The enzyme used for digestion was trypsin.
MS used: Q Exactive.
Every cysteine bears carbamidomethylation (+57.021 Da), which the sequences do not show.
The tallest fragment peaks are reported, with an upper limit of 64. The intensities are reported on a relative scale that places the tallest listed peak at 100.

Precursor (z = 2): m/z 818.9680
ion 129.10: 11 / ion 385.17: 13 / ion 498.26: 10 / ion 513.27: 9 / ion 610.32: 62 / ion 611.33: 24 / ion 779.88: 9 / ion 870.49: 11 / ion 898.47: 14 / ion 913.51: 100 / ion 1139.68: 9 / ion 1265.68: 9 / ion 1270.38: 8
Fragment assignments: [(913.51, "y9"), (1139.68, "y11 +LL"), (498.26, "b5"), (611.33, "b6 +L"), (385.17, "internal PGTE")]
Proposed peptides: {"IPGTELLPGDIVSIGR": "60%"}